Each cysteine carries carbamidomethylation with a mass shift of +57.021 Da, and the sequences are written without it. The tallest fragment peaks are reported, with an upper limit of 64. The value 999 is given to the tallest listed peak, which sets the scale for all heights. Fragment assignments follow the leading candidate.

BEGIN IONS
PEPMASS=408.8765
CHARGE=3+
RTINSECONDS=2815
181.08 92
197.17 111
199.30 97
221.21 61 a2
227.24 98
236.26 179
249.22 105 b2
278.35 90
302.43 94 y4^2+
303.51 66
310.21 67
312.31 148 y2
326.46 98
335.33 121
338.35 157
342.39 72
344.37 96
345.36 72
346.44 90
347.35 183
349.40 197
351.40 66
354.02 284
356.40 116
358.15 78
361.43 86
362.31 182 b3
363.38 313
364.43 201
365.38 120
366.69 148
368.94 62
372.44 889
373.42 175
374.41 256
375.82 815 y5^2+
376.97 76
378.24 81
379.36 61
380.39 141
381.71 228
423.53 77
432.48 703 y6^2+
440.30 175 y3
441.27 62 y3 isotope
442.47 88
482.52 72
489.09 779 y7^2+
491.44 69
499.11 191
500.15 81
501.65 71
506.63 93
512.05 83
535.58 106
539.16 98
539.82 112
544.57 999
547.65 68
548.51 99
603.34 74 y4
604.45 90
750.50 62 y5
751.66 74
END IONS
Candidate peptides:
1. M(+15.99)TLIFYQHR 99%
Chemical formula: C56H85N15O14S
Precursor error: -3.6 ppm
Cleavages seen: 6 of 8
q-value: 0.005
From protein: Methylcytosine dioxygenase TET (Tet, M9NEY8)
Species: Drosophila melanogaster
Residues whose order the peaks leave open: M1-T2, H8-R9

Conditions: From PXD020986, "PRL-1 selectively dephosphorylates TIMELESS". Taxon: Drosophila melanogaster. Sample details: strain: S2; material: cells, immunoprecipitated gel band. enzyme=trypsin. Mass spectrometer LTQ Orbitrap Elite, fragmentation CID. The fragment scans are low resolution (about ±0.5 m/z).